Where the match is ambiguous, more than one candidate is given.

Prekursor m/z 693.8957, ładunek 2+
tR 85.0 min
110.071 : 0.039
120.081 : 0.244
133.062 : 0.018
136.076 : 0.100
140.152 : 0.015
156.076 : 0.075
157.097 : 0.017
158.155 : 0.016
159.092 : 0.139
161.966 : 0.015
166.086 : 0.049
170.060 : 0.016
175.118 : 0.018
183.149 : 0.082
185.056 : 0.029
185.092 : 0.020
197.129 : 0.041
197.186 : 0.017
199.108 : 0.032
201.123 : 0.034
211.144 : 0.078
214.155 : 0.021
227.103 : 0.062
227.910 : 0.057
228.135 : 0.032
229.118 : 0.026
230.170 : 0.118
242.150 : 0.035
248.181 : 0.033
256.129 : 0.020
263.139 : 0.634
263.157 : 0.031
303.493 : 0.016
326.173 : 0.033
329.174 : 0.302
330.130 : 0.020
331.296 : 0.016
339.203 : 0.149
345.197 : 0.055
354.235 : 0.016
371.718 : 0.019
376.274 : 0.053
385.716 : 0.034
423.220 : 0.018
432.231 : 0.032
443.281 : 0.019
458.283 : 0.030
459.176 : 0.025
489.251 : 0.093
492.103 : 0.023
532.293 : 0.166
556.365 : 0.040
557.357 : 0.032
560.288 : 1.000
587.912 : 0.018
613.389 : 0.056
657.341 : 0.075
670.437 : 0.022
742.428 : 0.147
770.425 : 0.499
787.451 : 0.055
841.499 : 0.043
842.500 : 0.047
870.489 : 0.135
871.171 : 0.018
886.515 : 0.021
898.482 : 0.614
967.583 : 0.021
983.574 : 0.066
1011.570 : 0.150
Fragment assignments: [(166.086, "y1+ +F"), (263.139, "y2+ +P"), (345.197, "b1+ +[TMT6plex]-D"), (432.231, "b2+ +S"), (489.251, "b3+ +G"), (560.288, "b4+ +A"), (657.341, "b5+ +P"), (770.425, "b6+ +I"), (898.482, "b7+ +Q"), (1011.570, "b8+ +L"), (532.293, "a4+"), (742.428, "a6+"), (870.489, "a7+"), (983.574, "a8+"), (183.149, "int PI-CO"), (211.144, "int PI"), (214.155, "int IQ-CO"), (242.150, "int IQ"), (339.203, "int PIQ"), (120.081, "F immonium"), (230.170, "cleaved tag")]
Peptide call: [TMT6plex]-DSGAPIQLIPF (confident)
Modifications: a TMT 6/10/11-plex tag on the N-terminus
Theoretical neutral mass: 1385.7758 Da
Share of listed intensity explained: 70%
Backbone bonds with an ion: 10 of 10
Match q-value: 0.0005
Species: Homo sapiens

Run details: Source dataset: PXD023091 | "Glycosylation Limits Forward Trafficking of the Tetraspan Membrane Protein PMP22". The sample material stems from Homo sapiens. The digesting enzyme was trypsin. Fragmented by HCD.